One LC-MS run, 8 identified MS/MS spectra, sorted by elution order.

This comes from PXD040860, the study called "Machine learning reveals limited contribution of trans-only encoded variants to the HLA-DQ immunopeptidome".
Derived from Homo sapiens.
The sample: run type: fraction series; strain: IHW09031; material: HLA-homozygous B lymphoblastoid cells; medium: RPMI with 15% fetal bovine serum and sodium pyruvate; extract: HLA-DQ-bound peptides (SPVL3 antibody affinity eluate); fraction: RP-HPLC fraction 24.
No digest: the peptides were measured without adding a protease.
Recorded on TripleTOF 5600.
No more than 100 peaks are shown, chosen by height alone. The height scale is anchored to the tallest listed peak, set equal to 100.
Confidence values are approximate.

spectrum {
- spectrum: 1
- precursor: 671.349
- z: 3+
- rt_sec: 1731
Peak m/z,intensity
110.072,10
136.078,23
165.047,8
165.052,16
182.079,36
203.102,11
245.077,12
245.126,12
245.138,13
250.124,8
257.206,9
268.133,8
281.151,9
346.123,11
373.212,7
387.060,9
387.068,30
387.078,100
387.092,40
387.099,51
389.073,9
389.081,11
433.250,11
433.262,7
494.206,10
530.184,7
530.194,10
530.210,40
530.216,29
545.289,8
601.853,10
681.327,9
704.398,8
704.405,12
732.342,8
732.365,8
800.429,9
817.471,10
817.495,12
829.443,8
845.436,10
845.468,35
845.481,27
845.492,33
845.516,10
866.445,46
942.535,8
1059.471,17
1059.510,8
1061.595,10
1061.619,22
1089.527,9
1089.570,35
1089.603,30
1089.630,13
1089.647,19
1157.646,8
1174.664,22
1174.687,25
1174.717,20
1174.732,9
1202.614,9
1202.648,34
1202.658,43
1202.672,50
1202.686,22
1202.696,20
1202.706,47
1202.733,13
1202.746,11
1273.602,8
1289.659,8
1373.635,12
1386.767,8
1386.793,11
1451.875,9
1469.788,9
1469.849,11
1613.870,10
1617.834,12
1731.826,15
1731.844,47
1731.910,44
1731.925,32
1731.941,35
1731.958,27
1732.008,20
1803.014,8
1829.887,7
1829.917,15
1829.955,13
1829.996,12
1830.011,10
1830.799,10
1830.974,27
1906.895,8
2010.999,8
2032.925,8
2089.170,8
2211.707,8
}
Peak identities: immonium H 110.07, immonium Y 136.08, y1 182.08, a2 257.21, y2 281.15, b8++ 545.29, b9++ 601.85, b13-NH3++ 800.43, a6 817.50, b6 845.48, b14++ 866.45, b7 942.54, a8 1061.62, b8 1089.60, a9 1174.69, b9 1202.69, b11 1386.77, b12-H2O 1469.79, b14 1731.91, b15 1830.97
Plausible peptides:
1. RKFHYLPFLPSTEDVY - 99%

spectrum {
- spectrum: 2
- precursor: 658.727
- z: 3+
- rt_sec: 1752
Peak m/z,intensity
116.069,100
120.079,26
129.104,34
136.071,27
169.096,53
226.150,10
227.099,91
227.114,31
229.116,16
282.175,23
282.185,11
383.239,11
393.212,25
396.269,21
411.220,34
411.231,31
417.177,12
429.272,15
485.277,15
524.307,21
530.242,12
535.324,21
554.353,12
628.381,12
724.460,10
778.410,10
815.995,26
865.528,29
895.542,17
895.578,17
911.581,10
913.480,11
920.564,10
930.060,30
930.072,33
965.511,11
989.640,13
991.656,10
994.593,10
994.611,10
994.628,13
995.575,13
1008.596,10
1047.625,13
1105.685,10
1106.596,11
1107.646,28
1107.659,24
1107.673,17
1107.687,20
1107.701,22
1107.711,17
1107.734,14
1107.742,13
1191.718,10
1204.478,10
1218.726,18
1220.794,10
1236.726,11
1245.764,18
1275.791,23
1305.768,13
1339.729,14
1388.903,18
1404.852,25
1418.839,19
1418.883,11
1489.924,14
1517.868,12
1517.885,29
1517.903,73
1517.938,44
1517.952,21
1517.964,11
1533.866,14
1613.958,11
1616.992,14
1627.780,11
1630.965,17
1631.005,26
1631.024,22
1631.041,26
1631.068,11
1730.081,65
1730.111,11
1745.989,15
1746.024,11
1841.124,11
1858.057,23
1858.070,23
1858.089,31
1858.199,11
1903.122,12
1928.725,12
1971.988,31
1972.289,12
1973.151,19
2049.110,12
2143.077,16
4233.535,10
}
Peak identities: y1 116.07, y2-H2O 227.10, internal IPA 282.19, b4 396.27, internal PALE 411.23, internal PALEL 524.31, b11++ 554.35, b16++ 816.00, b17++ 865.53, b9 895.54, b18++ 930.06, b10 994.61, b11 1107.69, b13 1275.79, b14 1388.90, a15 1489.92, b15 1517.90, b16-NH3 1613.96, b16 1631.01, b17 1730.08, b18-H2O 1841.12, y18-NH3 1858.07
Plausible peptides:
1. VPAKVASKNVIPALELVEP - 99%

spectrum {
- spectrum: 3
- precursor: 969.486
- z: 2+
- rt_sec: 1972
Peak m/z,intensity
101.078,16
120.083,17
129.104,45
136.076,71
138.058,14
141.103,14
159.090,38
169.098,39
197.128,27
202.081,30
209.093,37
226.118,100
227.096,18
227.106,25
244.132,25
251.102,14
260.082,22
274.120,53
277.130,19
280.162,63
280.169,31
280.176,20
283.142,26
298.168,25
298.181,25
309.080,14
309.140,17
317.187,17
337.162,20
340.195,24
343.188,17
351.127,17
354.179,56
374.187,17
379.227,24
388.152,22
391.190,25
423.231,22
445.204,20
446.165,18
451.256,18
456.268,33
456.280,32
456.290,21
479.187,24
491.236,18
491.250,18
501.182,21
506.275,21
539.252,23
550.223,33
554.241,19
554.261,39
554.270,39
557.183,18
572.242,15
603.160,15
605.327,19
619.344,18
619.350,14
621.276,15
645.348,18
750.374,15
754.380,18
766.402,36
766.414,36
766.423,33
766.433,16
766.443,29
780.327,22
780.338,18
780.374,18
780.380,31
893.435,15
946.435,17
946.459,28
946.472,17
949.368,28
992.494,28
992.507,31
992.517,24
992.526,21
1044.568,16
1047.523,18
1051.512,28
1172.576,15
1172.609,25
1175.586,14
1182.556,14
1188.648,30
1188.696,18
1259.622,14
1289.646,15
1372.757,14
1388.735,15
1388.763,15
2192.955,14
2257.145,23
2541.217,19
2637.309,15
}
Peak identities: immonium F 120.08, immonium Y 136.08, immonium W 159.09, y3-NH3 260.08, y4-NH3 446.17, b4 456.28, y5 550.22, b5 619.34, b11++ 645.35, b6 766.41, y9 946.46, b8 992.51, y11 1172.58, b10 1188.65, b12 1388.74
Plausible peptides:
1. LVKDYFPEPVTVSWNSG - 90%

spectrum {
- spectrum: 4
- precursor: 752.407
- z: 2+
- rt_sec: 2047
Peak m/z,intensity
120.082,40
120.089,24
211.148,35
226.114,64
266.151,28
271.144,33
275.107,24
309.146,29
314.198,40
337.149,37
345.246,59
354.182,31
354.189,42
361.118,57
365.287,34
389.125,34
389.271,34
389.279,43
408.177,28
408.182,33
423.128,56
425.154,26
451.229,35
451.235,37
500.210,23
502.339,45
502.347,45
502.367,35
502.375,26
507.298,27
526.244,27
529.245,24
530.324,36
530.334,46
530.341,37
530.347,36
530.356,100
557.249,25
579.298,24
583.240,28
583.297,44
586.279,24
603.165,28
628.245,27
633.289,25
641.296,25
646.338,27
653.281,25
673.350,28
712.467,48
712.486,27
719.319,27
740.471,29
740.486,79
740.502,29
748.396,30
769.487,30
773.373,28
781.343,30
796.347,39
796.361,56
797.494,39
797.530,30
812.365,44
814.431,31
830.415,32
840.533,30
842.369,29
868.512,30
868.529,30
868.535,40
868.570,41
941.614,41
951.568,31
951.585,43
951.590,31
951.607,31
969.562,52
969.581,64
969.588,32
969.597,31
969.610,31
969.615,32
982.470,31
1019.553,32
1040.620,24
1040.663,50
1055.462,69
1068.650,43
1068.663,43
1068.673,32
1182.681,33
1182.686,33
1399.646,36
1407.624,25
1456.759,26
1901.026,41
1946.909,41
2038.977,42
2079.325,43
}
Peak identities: immonium F 120.08, a3 389.27, a4 502.35, b4 530.35, a6 712.49, b6 740.49, b7 797.49, a8 840.53, b8 868.54, b9-H2O 951.59, b9 969.59, a10 1040.66, b10 1068.65, b11 1182.69
Plausible peptides:
1. RFILPIGATVNMDG - 90%

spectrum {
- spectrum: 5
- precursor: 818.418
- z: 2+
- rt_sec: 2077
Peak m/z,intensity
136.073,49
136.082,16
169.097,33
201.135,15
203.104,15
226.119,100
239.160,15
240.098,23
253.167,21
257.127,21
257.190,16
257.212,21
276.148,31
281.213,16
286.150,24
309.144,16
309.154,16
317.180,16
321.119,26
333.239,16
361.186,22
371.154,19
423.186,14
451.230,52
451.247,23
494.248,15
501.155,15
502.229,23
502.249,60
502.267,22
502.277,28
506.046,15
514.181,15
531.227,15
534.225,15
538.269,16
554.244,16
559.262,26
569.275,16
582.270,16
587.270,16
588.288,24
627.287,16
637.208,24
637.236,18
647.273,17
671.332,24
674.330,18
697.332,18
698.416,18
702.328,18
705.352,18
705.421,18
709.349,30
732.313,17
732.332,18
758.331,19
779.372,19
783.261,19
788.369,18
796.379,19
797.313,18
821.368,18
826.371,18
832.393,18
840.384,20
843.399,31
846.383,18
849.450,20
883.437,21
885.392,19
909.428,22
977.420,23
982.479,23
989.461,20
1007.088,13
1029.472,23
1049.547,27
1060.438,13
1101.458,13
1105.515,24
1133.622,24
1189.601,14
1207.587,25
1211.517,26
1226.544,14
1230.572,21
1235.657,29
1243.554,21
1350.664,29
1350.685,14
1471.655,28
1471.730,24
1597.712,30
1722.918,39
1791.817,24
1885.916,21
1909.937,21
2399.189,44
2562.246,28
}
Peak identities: y2 276.15, b2 286.15, y4 502.25, b5-H2O 569.28, b5 587.27, b6 674.33, y7-NH3 832.39, y7 849.45, y9 1049.55, y11 1235.66, y12 1350.69, b13-NH3 1471.73
Plausible peptides:
1. VWDSVSIISFPEKE - 90%

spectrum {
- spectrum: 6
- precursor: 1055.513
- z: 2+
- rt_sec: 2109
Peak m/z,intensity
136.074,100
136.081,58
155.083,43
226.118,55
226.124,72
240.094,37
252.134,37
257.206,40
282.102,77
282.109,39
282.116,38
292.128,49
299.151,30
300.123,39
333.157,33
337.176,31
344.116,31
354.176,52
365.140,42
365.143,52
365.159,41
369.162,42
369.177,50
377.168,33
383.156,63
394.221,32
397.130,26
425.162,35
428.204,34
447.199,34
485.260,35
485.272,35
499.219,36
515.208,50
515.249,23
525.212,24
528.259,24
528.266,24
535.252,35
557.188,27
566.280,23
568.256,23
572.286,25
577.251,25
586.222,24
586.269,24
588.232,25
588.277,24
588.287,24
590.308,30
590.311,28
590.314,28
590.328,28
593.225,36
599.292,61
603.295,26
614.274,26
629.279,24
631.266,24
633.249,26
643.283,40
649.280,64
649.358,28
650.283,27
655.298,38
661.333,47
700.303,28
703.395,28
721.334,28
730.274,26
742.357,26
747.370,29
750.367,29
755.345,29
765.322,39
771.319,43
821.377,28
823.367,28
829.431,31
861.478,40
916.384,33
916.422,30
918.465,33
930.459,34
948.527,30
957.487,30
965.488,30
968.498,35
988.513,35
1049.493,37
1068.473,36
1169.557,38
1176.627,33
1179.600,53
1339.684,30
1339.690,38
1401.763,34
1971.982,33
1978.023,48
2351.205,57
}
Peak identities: immonium Y 136.07, b3-H2O 282.11, b3 300.12, b4-H2O 383.16, y6 590.31, b6 643.28, y7 661.33, y9 861.48, b8-H2O 916.42, y10 948.53, b9 1049.49, y12 1176.63, y13 1339.68, y19-NH3 1978.02
Plausible peptides:
1. DPSTLEQYDLSSLAKSEGGL - 90%

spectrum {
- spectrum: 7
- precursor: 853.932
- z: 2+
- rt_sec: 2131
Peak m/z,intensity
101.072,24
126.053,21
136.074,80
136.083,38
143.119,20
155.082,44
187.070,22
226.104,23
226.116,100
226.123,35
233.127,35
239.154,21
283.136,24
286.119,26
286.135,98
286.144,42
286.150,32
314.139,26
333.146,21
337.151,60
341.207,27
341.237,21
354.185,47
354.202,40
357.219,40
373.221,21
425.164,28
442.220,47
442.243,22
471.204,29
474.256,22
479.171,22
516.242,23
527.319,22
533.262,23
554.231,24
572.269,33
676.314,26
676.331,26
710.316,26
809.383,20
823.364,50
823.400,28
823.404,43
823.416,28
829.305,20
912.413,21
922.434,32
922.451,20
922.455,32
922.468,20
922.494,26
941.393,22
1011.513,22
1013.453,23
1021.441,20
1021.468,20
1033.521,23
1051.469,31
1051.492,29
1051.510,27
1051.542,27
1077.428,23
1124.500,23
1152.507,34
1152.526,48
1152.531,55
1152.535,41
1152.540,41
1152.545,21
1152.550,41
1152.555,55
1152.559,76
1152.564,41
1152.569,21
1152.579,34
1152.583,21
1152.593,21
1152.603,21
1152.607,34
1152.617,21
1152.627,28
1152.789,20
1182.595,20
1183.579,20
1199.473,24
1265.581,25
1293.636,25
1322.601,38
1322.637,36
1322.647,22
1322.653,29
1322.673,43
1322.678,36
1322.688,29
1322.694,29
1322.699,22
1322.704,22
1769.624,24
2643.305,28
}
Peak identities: a2 143.12, b3 286.14, y5-NH3 572.27, y6 676.33, y7 823.40, y8 922.47, y9 1051.51, y10 1152.56, y12 1322.65
Plausible peptides:
1. LGDVGITEVFSDRADL - 90%

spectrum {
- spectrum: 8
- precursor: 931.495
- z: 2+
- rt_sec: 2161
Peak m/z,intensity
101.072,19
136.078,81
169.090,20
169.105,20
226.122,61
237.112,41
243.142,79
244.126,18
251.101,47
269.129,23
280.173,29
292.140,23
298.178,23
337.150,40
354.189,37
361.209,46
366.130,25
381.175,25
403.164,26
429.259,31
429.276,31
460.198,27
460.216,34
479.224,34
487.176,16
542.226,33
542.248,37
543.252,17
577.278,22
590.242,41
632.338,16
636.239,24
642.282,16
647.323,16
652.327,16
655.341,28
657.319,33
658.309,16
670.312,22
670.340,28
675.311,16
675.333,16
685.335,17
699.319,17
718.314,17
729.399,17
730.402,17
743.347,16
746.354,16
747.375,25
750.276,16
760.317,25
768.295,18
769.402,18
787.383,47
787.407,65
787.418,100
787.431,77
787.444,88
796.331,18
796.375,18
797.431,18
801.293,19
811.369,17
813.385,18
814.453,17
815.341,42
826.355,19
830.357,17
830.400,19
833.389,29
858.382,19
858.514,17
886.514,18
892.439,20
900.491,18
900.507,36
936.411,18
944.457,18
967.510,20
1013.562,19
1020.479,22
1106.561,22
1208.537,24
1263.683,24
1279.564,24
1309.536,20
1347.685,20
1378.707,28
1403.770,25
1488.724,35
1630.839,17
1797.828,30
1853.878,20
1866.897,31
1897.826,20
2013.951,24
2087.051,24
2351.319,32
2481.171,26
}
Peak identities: immonium Q 101.07, immonium Y 136.08, b2 243.14, y3 361.21, y5 577.28, y11++ 632.34, y7-H2O 769.40, y7 787.42, y8 900.51, b8-H2O 944.46, y9 1013.56, y11 1263.68, y12 1378.71, y13-H2O 1488.72
Plausible peptides:
1. IELQDSYLLPISEDKV - 99%